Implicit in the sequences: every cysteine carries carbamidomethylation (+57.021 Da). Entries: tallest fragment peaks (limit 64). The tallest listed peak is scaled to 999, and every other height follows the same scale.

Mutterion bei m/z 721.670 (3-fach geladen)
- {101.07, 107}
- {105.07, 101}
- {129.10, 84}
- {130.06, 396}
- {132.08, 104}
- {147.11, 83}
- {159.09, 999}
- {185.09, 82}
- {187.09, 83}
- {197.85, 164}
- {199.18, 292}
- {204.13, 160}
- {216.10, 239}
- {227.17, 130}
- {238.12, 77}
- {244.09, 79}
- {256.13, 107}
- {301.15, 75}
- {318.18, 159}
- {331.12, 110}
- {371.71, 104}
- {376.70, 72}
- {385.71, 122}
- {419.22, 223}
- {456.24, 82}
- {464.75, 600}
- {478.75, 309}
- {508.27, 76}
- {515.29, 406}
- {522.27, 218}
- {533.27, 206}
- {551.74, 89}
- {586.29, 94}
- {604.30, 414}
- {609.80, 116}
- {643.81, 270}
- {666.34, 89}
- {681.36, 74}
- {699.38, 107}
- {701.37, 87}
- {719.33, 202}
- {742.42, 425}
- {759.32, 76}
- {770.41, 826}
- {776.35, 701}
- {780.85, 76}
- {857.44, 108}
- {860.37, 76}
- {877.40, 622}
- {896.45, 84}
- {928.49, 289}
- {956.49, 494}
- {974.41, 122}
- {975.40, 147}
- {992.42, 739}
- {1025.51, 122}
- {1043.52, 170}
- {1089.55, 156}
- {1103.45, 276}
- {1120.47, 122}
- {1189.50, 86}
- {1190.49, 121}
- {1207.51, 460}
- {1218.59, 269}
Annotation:
147.11,y1
204.13,y2
318.18,y3
419.22,y4
533.27,y5
604.30,y6
719.33,y7
776.35,y8
877.40,y9
992.42,y10
1120.47,y11
1207.51,y12
515.29,b4
699.38,b6
770.41,b7
385.71,b7^2
956.49,b8
478.75,b8^2
1043.52,b9
522.27,b9^2
586.29,b10^2
643.81,b11^2
129.10,y1-H2O
301.15,y3-NH3
759.32,y8-NH3
860.37,y9-NH3
974.41,y10-H2O
975.40,y10-NH3
1103.45,y11-NH3
551.74,y11-H2O^2
1189.50,y12-H2O
1190.49,y12-NH3
681.36,b6-H2O
376.70,b7-H2O^2
1025.51,b9-H2O
742.42,a7
928.49,a8
185.09,PS internal
216.10,SQ internal
238.12,PSA-H2O internal
244.09,QD internal
256.13,PSA internal
331.12,SQD internal
456.24,KTEP internal
101.07,imm Q
159.09,imm W
Likeliest peptide: RKTEPSAWSQDTGDANTNGK (high, 99%)
Chemical formula: C88H139N29O35; Bonds covered: 15 of 19; Taxon: Homo sapiens; Measured neutral mass: 2161.988 Da; Residues the ladder does not order: R1-E4, P5-S6

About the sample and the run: Material from Homo sapiens was analysed. Experimental condition: strain: HEK293; material: cells; extract: total proteome; method: SILAC labelling; fraction: 11. Cleaved with trypsin. Fragmented by HCD.